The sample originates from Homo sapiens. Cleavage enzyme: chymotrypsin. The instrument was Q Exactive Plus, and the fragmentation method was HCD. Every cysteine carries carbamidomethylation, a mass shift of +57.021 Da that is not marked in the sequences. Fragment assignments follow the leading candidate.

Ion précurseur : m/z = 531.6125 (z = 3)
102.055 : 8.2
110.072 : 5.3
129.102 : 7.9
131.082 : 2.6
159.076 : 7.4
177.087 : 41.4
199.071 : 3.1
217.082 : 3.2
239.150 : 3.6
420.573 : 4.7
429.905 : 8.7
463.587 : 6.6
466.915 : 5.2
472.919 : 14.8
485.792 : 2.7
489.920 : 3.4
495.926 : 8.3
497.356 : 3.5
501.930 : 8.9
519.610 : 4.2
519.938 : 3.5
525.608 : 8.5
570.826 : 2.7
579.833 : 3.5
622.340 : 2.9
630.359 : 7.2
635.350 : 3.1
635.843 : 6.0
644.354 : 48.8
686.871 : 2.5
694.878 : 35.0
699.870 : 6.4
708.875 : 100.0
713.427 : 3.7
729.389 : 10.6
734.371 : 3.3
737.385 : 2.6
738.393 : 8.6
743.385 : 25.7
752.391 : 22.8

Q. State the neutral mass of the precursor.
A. 1591.816 Da, obtained as 3 × (m/z − 1.00728).

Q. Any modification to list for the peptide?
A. Nope.

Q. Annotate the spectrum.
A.
y2 177.087
b4 497.356
b6 713.427
b8^2 485.792
b10^2 579.833
b11^2 644.354
b12^2 708.875
b13^2 752.391
y2-18 159.076
b2-17 239.150
b10-18^2 570.826
b11-18^2 635.350
b11-17^2 635.843
b12-18^2 699.870
b13-18^2 743.385
prec-18^3 525.608
int SE-18 199.071
int SE 217.082
immonium E 102.055

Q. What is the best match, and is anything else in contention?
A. VRLKSETRSTEESA, 99%

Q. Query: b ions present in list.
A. b4, b6, b8, b10, b11, b12 and b13.

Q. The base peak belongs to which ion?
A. Peak m/z 708.875 -> b12^2: the first 12 residues (VRLKSETRSTEE), charge 2+.

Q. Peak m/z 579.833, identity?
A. The peak at m/z 579.833 is the ion b10^2, which here means the first 10 residues (VRLKSETRST), charge 2+.